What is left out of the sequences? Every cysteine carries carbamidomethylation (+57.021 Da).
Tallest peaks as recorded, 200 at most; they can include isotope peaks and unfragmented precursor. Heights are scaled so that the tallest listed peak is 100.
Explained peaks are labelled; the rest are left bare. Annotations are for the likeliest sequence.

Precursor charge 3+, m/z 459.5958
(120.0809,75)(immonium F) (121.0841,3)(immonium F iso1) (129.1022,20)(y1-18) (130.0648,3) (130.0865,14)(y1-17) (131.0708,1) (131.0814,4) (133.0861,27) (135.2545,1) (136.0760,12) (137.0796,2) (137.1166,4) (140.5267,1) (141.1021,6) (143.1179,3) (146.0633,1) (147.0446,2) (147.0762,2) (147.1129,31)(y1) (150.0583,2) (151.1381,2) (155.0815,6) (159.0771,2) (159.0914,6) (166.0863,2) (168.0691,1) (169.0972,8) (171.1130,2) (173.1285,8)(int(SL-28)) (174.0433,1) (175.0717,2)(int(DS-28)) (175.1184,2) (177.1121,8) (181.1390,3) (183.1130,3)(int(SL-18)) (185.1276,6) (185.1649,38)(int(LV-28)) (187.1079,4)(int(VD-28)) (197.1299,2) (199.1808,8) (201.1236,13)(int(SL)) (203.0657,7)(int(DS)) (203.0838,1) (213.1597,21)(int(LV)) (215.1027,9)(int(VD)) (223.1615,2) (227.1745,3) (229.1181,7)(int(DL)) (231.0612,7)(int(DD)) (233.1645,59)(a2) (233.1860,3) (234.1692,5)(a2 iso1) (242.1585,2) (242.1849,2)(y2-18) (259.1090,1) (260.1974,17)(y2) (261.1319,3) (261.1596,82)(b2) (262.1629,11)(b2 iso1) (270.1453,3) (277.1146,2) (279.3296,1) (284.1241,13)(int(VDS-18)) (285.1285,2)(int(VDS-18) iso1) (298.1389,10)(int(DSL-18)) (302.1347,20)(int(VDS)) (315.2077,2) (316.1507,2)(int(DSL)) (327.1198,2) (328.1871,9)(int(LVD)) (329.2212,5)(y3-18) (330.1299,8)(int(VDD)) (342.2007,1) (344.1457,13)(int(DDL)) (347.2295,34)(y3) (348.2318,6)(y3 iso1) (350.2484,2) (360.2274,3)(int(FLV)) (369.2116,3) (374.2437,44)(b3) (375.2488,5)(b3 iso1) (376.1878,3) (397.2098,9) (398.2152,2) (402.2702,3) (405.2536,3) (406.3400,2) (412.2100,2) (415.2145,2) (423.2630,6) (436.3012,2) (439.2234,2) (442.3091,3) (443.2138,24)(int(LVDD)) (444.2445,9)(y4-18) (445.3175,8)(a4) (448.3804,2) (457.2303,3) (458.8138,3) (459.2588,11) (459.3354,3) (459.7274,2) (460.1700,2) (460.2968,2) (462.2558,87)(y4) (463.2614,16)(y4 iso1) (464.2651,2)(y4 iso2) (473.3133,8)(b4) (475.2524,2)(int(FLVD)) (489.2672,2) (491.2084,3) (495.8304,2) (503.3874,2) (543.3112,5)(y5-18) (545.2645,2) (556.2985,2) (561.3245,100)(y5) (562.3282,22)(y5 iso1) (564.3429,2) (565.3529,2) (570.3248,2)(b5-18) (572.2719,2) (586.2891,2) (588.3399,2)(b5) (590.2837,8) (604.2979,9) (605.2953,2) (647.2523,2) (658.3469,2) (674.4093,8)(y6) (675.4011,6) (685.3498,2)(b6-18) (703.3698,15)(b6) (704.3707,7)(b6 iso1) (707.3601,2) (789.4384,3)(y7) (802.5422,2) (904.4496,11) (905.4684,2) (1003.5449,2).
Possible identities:
- LFLVDDLVDSLK 99%
Calculated monoisotopic mass: 1375.7599 Da
Precursor mass error: +4.1 ppm
Intensity explained: 76%
Species: Homo sapiens

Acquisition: Sample species: Homo sapiens. Conditions of this sample: material: cells. The protein sample was treated with trypsin for digestion. For these spectra the fragmentation method was HCD.